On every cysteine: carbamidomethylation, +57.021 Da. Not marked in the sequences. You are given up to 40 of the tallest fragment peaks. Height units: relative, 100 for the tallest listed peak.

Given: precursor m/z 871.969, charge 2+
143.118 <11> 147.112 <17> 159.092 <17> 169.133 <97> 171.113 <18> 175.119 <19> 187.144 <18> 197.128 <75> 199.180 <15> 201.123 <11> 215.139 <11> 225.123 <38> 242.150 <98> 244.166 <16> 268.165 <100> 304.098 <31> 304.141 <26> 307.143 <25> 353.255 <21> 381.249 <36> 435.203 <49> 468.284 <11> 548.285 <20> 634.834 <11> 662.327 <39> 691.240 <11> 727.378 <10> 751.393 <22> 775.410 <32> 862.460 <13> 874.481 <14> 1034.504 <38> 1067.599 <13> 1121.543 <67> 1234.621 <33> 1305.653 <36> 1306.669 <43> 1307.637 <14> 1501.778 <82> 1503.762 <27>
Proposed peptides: {"LQPVALSCVLNIGACK": "99%"}
PTMs: only the fixed ones | Elemental formula: C75H131N21O22S2 | Calculated monoisotopic mass: 1741.9219 Da | From protein: Peptidyl-prolyl cis-trans isomerase D (PPID, P26882) | Residues: 268-283 | Species: Bos taurus
Assigned peaks: y1+ (147.112) | y2+ (307.143) | y4+ (435.203) | y5+ (548.285) | y6+ (662.327) | y7+ (775.410) | y8+ (874.481) | y9+ (1034.504) | y10+ (1121.543) | y11+ (1234.621) | y12+ (1305.653) | y14+ (1501.778) | y14++ (751.393) | b2+ (242.150) | b2-NH3+ (225.123) | int VA-CO (143.118) | int PV-CO (169.133) | int VA (171.113) | int PV (197.128) | int LS (201.123) | int PVA (268.165) | int PVAL (381.249) | int PVALS (468.284)

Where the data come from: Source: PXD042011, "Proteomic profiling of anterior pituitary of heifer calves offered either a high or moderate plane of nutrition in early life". The sample analysed here came from Bos taurus. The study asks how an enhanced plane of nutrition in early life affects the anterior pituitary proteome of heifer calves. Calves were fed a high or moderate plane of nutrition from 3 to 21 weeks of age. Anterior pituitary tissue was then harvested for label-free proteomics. Proteins were cut into peptides with trypsin. Spectra from Q Exactive HF, fragmentation method HCD.